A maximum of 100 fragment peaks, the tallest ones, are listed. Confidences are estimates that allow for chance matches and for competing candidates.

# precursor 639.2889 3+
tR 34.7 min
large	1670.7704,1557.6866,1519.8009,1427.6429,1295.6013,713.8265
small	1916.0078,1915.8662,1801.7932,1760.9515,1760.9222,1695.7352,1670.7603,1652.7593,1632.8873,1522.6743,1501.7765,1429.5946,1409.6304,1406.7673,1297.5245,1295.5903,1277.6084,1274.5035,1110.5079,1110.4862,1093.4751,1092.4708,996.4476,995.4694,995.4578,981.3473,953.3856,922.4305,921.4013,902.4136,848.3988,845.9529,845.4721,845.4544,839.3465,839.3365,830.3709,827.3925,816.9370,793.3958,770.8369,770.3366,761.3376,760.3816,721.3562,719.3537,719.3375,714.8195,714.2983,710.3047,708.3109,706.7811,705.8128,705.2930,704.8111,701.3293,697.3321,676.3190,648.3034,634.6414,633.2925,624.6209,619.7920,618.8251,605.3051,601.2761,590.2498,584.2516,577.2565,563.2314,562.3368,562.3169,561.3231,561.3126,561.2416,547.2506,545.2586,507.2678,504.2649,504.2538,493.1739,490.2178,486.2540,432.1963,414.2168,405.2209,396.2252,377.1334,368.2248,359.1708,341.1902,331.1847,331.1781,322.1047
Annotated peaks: 1557.69: y13; 1295.60: y11; 1670.77: y14; 713.83: y12²⁺; 648.30: y11²⁺; 719.35: y6; 1110.49: y9; 605.31: y5; 1277.61: y11-H2O; 770.84: y13-NH3²⁺; 848.40: y7; 1409.63: y12-NH3; 1652.76: y14-H2O; 619.79: y10²⁺; 921.40: b9; 504.25: y4; 331.18: a4; 995.46: y8; 770.34: y13-H2O²⁺; 701.33: y6-H2O; 341.19: y3; 590.25: b11-H2O²⁺; 1801.79: y15; 359.17: b4; 601.28: y15³⁺; 830.37: y7-H2O; 633.29: parent-H2O³⁺; 1093.48: y9-NH3; 704.81: y12-H2O²⁺; 490.22: b5; 1092.47: y9-H2O
Call: GGMIMMGKDFENTYGHK
Match probability: 0.99
Runners-up: none
Modifications: none | Precursor mass error: +1.2 ppm | Matched intensity: 56% | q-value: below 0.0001 | Precursor neutral mass: 1914.845 Da

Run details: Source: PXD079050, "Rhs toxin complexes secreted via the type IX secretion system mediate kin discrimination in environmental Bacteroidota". Taxon: Chryseobacterium nematophagum. Conditions of this sample: material: culture supernatant (secreted proteins); time: overnight culture; extract: TCA precipitation. Proteolytic enzyme: trypsin. Measurements were performed with timsTOF HT as the instrument.